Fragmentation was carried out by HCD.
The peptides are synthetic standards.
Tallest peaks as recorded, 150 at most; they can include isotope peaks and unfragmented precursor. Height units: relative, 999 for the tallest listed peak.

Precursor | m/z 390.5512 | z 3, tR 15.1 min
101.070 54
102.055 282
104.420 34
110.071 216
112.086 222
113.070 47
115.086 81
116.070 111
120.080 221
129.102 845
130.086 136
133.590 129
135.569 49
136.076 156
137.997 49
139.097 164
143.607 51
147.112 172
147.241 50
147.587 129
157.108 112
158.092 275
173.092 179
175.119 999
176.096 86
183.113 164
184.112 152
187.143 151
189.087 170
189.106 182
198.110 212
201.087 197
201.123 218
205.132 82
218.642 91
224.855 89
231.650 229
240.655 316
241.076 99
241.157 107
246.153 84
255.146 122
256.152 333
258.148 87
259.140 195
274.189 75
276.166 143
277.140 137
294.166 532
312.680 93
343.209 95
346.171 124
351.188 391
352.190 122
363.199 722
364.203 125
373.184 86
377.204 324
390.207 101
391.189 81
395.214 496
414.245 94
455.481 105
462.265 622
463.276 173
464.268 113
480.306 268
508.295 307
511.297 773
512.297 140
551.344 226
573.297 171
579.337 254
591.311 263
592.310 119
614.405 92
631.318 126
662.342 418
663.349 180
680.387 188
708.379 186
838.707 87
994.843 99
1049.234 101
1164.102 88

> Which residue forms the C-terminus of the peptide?
R = arginine.

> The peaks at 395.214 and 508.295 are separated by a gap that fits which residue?
Measured gap 113.081 versus residue mass 113.084: a match to leucine or isoleucine (L/I).

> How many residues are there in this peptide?
Residue count: 10.

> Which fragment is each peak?
y_1 = 175.119, y_2 = 276.166, y_3 = 363.199, y_4 = 462.265, y_5 = 591.311, y_6 = 662.342, b_2 = 294.166, b_2++ = 147.587, b_3 = 395.214, b_3++ = 198.110, b_4 = 508.295, b_5 = 579.337, b_6 = 708.379, y_1-H2O = 157.108, y_1-NH3 = 158.092, y_2-NH3 = 259.140, y_3-NH3 = 346.171, y_5-H2O = 573.297, b_2-NH3 = 277.140, b_3-H2O = 377.204, b_3-H2O++ = 189.106, a_4 = 480.306, int(AE-CO) = 173.092, int(ST) = 189.087, int(AE) = 201.087, imm E = 102.055, imm H = 110.071, imm R-NH3 = 112.086, y_3 isotope = 364.203, y_5 isotope = 592.310, y_6 isotope = 663.349

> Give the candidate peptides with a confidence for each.
1. RHTLAEVSTR | 0.99

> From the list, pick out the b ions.
b2, b3, b4, b5 and b6.

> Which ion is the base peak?
m/z 175.119 is y_1: the last residue (R), charge 1+.

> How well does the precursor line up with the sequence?
Compared with the calculated m/z (390.5510), the error amounts to +0.4 ppm.

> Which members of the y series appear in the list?
y1, y2, y3, y4, y5 and y6.